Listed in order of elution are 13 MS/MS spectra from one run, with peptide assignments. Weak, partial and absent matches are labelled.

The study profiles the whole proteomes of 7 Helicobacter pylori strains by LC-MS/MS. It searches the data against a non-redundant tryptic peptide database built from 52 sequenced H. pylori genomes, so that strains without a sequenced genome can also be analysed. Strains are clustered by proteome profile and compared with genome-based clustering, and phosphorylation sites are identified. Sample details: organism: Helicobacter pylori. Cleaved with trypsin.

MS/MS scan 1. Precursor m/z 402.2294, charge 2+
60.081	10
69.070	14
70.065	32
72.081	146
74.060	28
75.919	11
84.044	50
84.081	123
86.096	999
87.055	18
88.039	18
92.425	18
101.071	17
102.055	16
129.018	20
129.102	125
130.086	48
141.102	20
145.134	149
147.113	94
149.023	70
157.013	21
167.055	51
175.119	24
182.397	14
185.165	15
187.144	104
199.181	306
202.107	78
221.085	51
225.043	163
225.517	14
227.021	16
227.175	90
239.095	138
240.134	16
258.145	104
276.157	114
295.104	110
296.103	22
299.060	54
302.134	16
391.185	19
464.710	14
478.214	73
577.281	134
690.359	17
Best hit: LLVSDEK
Confidence: 99%
Formula: C35H62N8O13
Monoisotopic mass: 802.4436 Da
Cleavages seen: 6 of 6
Protein: Homoserine dehydrogenase (hom, P56429)
Position in protein: 346-352
Ions assigned:
147.113,y1
276.157,y2
391.185,y3
478.214,y4
577.281,y5
690.359,y6
227.175,b2
129.102,y1-H2O
130.086,y1-NH3
258.145,y2-H2O
199.181,a2
302.134,int VSD
72.081,immonium V
84.044,immonium E-H2O
84.081,immonium K-NH3
86.096,immonium L/I
88.039,immonium D
102.055,immonium E

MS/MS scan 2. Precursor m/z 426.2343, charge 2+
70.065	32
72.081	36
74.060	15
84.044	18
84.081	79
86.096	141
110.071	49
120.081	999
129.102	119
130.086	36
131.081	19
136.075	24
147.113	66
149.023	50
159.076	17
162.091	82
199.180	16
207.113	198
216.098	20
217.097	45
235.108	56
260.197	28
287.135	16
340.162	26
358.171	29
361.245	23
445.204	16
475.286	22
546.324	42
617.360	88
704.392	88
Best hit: FSAANTIK
Confidence: 99%
Formula: C38H62N10O12
Monoisotopic mass: 850.4549 Da
Cleavages seen: 7 of 7
Protein: Acetyl-coenzyme A carboxylase carboxyl transferase subunit alpha (accA, O25283)
Position in protein: 270-277
Ions assigned:
147.113,y1
260.197,y2
361.245,y3
475.286,y4
546.324,y5
617.360,y6
704.392,y7
235.108,b2
129.102,y1-H2O
130.086,y1-NH3
217.097,b2-H2O
207.113,a2
131.081,int SA-CO
159.076,int SA
216.098,int NT
287.135,int ANT
358.171,int AANT
74.060,immonium T
84.081,immonium K-NH3
86.096,immonium L/I
120.081,immonium F

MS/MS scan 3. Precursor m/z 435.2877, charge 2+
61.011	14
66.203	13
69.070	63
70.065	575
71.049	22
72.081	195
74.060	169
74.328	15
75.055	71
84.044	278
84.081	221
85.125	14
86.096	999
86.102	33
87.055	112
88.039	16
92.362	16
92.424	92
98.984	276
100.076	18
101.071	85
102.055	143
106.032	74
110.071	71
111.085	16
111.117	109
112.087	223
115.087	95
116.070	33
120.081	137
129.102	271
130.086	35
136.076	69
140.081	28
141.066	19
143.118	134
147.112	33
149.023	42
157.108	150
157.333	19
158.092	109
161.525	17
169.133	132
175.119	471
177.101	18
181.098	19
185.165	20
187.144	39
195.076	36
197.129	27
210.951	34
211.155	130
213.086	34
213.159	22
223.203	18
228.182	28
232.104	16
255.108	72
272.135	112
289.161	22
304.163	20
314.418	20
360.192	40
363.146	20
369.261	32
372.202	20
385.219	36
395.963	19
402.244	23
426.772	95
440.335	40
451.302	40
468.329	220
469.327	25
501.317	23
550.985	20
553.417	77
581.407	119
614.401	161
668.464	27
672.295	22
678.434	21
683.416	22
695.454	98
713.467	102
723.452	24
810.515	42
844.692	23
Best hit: RVLVLNR
Confidence: 99%
Formula: C38H72N14O9
Monoisotopic mass: 868.5607 Da
Cleavages seen: 6 of 6
Ions assigned:
175.119,y1
289.161,y2
402.244,y3
501.317,y4
614.401,y5
713.467,y6
369.261,b3
468.329,b4
581.407,b5
695.454,b6
157.108,y1-H2O
158.092,y1-NH3
272.135,y2-NH3
385.219,y3-NH3
451.302,b4-NH3
678.434,b6-NH3
228.182,a2
440.335,a4
553.417,a5
426.772,p-NH3++
72.081,immonium V
86.096,immonium L/I
87.055,immonium N
112.087,immonium R-NH3

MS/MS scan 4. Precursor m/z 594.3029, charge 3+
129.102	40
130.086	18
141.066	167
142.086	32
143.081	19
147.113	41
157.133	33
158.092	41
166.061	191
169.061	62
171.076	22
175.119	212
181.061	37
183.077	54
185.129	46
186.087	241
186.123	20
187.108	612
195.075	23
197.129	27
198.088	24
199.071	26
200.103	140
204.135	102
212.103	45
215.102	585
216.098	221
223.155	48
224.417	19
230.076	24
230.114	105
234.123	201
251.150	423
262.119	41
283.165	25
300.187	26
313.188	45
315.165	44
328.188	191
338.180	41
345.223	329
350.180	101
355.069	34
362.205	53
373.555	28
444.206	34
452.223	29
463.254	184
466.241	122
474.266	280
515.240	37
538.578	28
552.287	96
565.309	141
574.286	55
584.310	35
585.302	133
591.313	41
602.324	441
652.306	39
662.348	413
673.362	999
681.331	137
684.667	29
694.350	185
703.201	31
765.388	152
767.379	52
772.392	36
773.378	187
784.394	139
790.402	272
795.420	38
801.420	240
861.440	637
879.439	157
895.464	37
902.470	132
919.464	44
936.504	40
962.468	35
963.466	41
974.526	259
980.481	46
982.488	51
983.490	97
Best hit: IHSQVEANTQAQEGLR
Confidence: 99%
Formula: C73H121N25O27
Monoisotopic mass: 1779.8864 Da
Cleavages seen: 13 of 15
Ions assigned:
175.119,y1
345.223,y3
474.266,y4
602.324,y5
673.362,y6
801.420,y7
902.470,y8
251.150,b2
338.180,b3
466.241,b4
565.309,b5
694.350,b6
765.388,b7
879.439,b8
980.481,b9
158.092,y1-NH3
584.310,y5-H2O
585.302,y5-NH3
784.394,y7-NH3
962.468,b9-H2O
223.155,a2
315.165,int SQV
444.206,int SQVE
452.223,int HSQV
963.466,b9-H2O isotope

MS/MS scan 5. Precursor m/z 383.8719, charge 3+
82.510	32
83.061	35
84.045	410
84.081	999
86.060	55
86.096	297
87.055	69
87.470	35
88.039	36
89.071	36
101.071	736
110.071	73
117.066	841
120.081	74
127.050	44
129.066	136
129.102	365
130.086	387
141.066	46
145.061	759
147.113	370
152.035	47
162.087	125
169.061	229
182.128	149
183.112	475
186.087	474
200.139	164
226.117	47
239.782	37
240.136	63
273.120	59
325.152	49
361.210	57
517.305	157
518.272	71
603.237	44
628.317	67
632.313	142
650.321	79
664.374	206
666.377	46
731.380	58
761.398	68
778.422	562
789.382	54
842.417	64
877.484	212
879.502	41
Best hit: SGQVNFRVDK
Confidence: 99%
Formula: C49H80N16O16
Monoisotopic mass: 1148.5938 Da
Cleavages seen: 7 of 9
Protein: Large ribosomal subunit protein uL1 (rplA, P56029)
Position in protein: 159-168
Ions assigned:
147.113,y1
361.210,y3
517.305,y4
664.374,y5
778.422,y6
877.484,y7
145.061,b2
273.120,b3
129.102,y1-H2O
130.086,y1-NH3
761.398,y6-NH3
127.050,b2-H2O
117.066,a2
518.272,int FRVD
84.045,immonium Q-NH3
84.081,immonium K-NH3
87.055,immonium N
88.039,immonium D
101.071,immonium Q
120.081,immonium F

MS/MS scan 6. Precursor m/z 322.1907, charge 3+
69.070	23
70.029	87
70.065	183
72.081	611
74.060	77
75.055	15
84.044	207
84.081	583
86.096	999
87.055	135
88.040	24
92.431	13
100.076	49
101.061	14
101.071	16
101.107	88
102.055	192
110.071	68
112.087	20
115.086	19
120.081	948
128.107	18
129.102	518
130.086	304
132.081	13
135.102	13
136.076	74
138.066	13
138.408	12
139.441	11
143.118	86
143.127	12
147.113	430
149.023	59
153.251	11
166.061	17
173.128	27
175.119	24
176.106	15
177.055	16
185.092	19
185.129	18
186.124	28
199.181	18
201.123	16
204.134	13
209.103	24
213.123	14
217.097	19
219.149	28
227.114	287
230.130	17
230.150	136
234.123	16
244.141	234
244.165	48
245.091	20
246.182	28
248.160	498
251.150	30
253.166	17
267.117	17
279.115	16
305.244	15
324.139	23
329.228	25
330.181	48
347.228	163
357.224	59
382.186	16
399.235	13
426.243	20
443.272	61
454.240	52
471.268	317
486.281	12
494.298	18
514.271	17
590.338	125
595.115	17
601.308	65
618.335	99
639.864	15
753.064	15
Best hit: SRLNFVTK
Confidence: 99%
Formula: C43H73N13O12
Monoisotopic mass: 963.5502 Da
Cleavages seen: 6 of 7
Protein: Valine--tRNA ligase (valS, A0AB36KCZ0)
Position in protein: 620-627
Ions assigned:
147.113,y1
74.060,y1++
248.160,y2
347.228,y3
494.298,y4
244.141,b2
357.224,b3
471.268,b4
618.335,b5
129.102,y1-H2O
130.086,y1-NH3
230.150,y2-H2O
227.114,b2-NH3
454.240,b4-NH3
601.308,b5-NH3
329.228,a3
443.272,a4
590.338,a5
173.128,int VT-CO
201.123,int VT
72.081,immonium V
84.081,immonium K-NH3
86.096,immonium L/I
87.055,immonium N
101.107,immonium K
112.087,immonium R-NH3
120.081,immonium F

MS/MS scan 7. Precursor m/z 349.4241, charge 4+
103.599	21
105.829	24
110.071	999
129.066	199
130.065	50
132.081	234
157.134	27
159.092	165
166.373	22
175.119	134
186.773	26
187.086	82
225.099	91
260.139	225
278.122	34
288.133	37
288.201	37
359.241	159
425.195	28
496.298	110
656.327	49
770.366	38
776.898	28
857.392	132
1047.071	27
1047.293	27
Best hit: ITWHSNC[Carbamidomethyl]HALR
Confidence: 99%
Formula: C60H91N21O16S
Monoisotopic mass: 1393.6673 Da
Cleavages seen: 7 of 10
Ions assigned:
175.119,y1
288.201,y2
359.241,y3
496.298,y4
656.327,y5
770.366,y6
857.392,y7
225.099,int HS
260.139,int TW-CO
288.133,int TW
110.071,immonium H
159.092,immonium W

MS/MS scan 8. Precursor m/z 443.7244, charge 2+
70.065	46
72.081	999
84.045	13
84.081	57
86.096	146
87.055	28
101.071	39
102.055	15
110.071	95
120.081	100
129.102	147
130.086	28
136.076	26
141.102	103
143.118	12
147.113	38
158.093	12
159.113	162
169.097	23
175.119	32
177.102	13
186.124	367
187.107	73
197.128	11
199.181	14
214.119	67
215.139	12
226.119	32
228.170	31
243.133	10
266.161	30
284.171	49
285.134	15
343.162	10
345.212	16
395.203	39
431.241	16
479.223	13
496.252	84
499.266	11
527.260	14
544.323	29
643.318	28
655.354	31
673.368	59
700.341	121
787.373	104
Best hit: VSGFTGYR
Confidence: 99%
Formula: C40H59N11O12
Monoisotopic mass: 885.4345 Da
Cleavages seen: 6 of 7
Protein: Ribonucleoside-diphosphate reductase subunit alpha (nrdA, P55982)
Position in protein: 90-97
Ions assigned:
175.119,y1
395.203,y3
496.252,y4
643.318,y5
700.341,y6
787.373,y7
187.107,b2
158.093,y1-NH3
479.223,y4-NH3
169.097,b2-H2O
226.119,b3-H2O
159.113,a2
72.081,immonium V
120.081,immonium F
136.076,immonium Y

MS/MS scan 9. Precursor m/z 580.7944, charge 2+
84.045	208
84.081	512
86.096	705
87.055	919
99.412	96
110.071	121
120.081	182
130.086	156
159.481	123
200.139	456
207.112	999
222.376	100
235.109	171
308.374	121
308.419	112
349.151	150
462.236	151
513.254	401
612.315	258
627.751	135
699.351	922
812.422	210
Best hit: SFNISVSHNR
Confidence: 99%
Formula: C49H77N17O16
Monoisotopic mass: 1159.5734 Da
Cleavages seen: 5 of 9
Protein: GTPase Der (der, O25505)
Position in protein: 145-154
Ions assigned:
513.254,y4
612.315,y5
699.351,y6
235.109,b2
349.151,b3
462.236,b4
207.112,a2
86.096,immonium L/I
87.055,immonium N
110.071,immonium H
120.081,immonium F

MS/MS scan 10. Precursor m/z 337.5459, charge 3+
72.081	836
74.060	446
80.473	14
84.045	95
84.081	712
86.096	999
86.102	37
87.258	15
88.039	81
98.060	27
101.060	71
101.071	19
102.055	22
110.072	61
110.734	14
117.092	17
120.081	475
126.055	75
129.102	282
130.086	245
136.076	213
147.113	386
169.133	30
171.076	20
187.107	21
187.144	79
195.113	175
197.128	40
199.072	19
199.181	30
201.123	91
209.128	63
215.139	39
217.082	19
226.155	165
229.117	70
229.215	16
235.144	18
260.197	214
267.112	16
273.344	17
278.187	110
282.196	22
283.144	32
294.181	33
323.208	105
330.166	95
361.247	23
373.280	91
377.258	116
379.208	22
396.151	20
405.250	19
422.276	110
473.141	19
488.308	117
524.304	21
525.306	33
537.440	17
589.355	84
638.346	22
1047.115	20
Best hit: KPPVTDLIK
Confidence: 99%
Formula: C47H83N11O13
Monoisotopic mass: 1009.6172 Da
Cleavages seen: 7 of 8
Protein: Large ribosomal subunit protein uL11 (rplK, P66052)
Position in protein: 72-80
Ions assigned:
147.113,y1
74.060,y1++
260.197,y2
373.280,y3
187.144,y3++
488.308,y4
589.355,y5
226.155,b2
323.208,b3
422.276,b4
638.346,b6
129.102,y1-H2O
130.086,y1-NH3
209.128,b2-NH3
405.250,b4-NH3
169.133,int PV-CO
195.113,int PP
197.128,int PV
199.072,int TD-H2O
201.123,int VT
217.082,int TD
229.117,int DL
294.181,int PPV
330.166,int TDL
72.081,immonium V
84.081,immonium K-NH3
86.096,immonium L/I
88.039,immonium D

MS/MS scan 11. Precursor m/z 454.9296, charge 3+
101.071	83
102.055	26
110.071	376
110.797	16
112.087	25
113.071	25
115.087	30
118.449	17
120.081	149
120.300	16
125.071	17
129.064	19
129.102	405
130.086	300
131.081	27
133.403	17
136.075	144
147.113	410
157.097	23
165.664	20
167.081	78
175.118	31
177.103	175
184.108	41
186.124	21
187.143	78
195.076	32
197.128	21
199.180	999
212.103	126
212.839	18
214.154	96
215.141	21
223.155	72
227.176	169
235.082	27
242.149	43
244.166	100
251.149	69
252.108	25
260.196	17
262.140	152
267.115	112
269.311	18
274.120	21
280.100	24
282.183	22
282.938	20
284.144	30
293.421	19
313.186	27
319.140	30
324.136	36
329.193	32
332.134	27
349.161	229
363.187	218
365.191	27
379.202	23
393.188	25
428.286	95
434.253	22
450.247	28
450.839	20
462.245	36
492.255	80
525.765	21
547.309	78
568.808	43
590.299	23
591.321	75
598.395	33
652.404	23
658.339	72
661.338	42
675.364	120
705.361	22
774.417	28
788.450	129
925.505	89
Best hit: IIPNHLQAITDK
Confidence: 50%
Not ruled out: IIPNHIQAITDK, 50%
I/L variants: identical fragment masses.
Ions assigned (top candidate):
147.113,y1
262.140,y2
363.187,y3
547.309,y5
675.364,y6
788.450,y7
925.505,y8
568.808,y10++
227.176,b2
129.102,y1-H2O
130.086,y1-NH3
658.339,y6-NH3
199.180,a2
184.108,int PN-CO
187.143,int IT-CO
197.128,int IT-H2O
212.103,int PN
214.154,int LQ-CO
215.141,int IT
223.155,int HL-CO
242.149,int LQ
251.149,int HL
252.108,int NH
313.186,int LQA
349.161,int PNH
365.191,int NHL
450.247,int HLQA
462.245,int IPNH
661.338,int PNHLQA
101.071,immonium Q
110.071,immonium H

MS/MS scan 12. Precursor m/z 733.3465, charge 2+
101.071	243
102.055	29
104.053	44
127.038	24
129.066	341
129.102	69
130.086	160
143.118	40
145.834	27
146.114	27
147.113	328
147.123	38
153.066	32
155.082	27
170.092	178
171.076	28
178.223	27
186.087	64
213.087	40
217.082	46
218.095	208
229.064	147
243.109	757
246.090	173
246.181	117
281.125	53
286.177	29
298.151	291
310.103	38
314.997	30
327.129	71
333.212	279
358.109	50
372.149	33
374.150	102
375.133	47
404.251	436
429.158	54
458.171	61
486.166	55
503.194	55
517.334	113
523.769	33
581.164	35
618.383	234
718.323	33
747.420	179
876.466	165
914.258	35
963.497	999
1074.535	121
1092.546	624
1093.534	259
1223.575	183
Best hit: GANMESEETIASVK
Confidence: 99%
Formula: C59H100N16O25S
Monoisotopic mass: 1464.6766 Da
Cleavages seen: 12 of 13
Ions assigned:
147.113,y1
246.181,y2
333.212,y3
404.251,y4
517.334,y5
618.383,y6
747.420,y7
876.466,y8
963.497,y9
1092.546,y10
1223.575,y11
129.066,b2
243.109,b3
374.150,b4
503.194,b5
129.102,y1-H2O
130.086,y1-NH3
1074.535,y10-H2O
486.166,b5-NH3
101.071,a2
186.087,int AN
217.082,int ES
218.095,int NM-CO
246.090,int NM
286.177,int TIA
375.133,int NME
102.055,immonium E
104.053,immonium M

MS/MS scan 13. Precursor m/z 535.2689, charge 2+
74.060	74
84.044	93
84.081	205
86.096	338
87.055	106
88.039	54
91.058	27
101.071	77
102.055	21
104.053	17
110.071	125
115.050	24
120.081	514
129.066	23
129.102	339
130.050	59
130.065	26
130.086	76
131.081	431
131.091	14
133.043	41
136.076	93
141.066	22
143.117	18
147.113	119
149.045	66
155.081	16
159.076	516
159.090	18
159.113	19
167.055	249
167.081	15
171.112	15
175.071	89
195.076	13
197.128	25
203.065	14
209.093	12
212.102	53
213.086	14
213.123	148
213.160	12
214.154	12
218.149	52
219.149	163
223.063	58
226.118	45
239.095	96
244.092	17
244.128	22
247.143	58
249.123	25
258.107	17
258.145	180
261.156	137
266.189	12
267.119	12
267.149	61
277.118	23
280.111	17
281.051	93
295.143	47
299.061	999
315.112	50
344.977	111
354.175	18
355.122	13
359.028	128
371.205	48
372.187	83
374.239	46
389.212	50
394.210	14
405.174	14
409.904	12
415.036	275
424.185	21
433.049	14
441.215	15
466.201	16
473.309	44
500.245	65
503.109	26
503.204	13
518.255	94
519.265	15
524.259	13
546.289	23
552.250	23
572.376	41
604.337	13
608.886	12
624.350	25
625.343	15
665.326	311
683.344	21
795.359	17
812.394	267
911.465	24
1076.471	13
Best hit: SAVFFEQNK
Confidence: 99%
Formula: C49H72N12O15
Monoisotopic mass: 1068.5240 Da
Cleavages seen: 7 of 8
Ions assigned:
147.113,y1
261.156,y2
389.212,y3
518.255,y4
665.326,y5
812.394,y6
911.465,y7
159.076,b2
258.145,b3
129.102,y1-H2O
130.086,y1-NH3
244.128,y2-NH3
371.205,y3-H2O
372.187,y3-NH3
500.245,y4-H2O
141.066,b2-H2O
131.081,a2
394.210,int VFF
405.174,int FEQ
424.185,int FFE
84.044,immonium E-H2O
84.081,immonium K-NH3
87.055,immonium N
101.071,immonium Q
102.055,immonium E
120.081,immonium F